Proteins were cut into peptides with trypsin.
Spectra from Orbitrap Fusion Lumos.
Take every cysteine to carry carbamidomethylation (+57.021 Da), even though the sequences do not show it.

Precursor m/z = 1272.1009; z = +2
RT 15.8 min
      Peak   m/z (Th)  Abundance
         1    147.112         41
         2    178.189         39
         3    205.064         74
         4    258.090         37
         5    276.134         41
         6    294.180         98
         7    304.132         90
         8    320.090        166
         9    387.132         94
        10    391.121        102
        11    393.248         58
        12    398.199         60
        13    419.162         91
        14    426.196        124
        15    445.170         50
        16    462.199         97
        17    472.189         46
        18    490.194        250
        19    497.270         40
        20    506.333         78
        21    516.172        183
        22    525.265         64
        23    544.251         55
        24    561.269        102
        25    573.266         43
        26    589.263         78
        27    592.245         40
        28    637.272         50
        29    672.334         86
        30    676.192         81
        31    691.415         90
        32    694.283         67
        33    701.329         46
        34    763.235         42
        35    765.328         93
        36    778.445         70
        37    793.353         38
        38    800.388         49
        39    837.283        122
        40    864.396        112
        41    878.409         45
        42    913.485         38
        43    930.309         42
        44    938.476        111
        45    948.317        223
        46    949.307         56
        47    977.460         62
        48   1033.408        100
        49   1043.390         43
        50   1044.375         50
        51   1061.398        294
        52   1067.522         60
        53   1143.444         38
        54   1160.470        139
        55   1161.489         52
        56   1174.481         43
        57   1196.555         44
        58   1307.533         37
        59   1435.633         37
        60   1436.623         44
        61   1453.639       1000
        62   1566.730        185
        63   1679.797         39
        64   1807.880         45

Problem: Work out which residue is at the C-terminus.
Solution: K, lysine.

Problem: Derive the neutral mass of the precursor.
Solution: The calculation (m/z − 1.00728) × 2 returns 2542.187 Da.

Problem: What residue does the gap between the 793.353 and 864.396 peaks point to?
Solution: The distance between the peaks is 71.043, which fits the residue mass of alanine (A), 71.037.

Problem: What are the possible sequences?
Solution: VADGM[+15.9949]VFGALLPCEECSGQLVFK
ID confidence: 0.99

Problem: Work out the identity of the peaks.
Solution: 147.112 y1, 205.064 internal GM[+15.9949], 258.090 internal PC, 276.134 internal FGA, 294.180 y2, 304.132 internal GM[+15.9949]V, 320.090 internal DGM[+15.9949], 387.132 internal PCE, 393.248 y3, 426.196 b5-CH4SO, 462.199 a5, 472.189 b5-H2O, 490.194 b5, 506.333 y4, 516.172 internal PCEE, 525.265 b6-CH4SO, 561.269 a6, 589.263 b6, 672.334 b7-CH4SO, 691.415 y6, 763.235 internal PCEECS, 778.445 y7, 793.353 b8, 800.388 b9-CH4SO, 864.396 b9, 938.476 y8, 977.460 b10, 1067.522 y9, 1196.555 y10, 1435.633 y12-H2O, 1436.623 y12-NH3, 1453.639 y12, 1566.730 y13, 1679.797 y14, 1807.880 y16

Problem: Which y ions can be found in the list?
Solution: y1, y2, y3, y4, y6, y7, y8, y9, y10, y12, y13, y14 and y16.

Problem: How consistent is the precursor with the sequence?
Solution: Calc. m/z 1272.1026, error -1.3 ppm.

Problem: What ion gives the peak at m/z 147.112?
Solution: What appears at m/z 147.112 is y1, namely the last residue (K), charge 1+.